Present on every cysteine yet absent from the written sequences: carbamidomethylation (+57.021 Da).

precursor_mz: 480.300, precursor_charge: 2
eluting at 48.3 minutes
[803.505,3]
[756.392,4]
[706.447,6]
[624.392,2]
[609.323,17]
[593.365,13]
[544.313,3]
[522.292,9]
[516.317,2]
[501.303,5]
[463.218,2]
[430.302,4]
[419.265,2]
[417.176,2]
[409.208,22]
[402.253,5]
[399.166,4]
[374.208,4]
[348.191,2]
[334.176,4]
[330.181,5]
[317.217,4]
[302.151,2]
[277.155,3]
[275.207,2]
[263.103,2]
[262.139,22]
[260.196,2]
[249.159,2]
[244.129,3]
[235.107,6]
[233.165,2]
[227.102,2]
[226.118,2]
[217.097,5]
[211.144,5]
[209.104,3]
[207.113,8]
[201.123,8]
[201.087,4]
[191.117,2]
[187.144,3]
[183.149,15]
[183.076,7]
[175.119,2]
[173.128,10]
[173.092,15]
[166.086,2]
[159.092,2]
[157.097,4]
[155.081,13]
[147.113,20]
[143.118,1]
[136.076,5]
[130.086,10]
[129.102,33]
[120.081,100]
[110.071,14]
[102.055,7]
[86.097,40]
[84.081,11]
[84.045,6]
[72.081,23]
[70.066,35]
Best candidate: GVPIYLGIK
Match probability: 0.99
Mods: none | Formula: C47H78N10O11 | Theoretical neutral mass: 958.5852 Da | Share of listed intensity explained: 39% | Protein match: Uncharacterized protein (IL36G, A0AC11EUF4) | Protein positions: 113-121 | Taxon: Ovis aries | Precursor neutral mass: 958.585 Da | Order not shown by the fragments: G1-V2
Ion assignments: 70.066 [immonium P]; 72.081 [immonium V]; 84.081 [immonium K-NH3]; 86.097 [immonium L/I]; 129.102 [a2]; 130.086 [y1-NH3]; 136.076 [immonium Y]; 147.113 [y1]; 157.097 [b2]; 260.196 [y2]; 317.217 [y3]; 334.176 [int. YLG]; 374.208 [int. PIY]; 402.253 [y7++]; 430.302 [y4]; 544.313 [int. PIYLG]; 593.365 [y5]; 706.447 [y6]; 803.505 [y7]
Further peaks fit a co-eluting peptide: EAFSLFDK, charge 2, m/z 478.74; its peaks: 201.087 [b2]; 262.139 [y2]; 409.208 [y3]; 522.292 [y4]; 609.323 [y5]; 756.392 [y6]

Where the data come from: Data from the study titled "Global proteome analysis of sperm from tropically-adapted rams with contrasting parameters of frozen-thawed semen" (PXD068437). Sample origin: Ovis aries. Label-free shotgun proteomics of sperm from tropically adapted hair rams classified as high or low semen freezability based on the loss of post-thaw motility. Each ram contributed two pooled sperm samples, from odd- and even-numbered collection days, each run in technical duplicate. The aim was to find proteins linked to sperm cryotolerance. Recorded for this sample: strain: hair sheep. The protein sample was treated with trypsin for digestion. Analysis was carried out on Q Exactive Plus.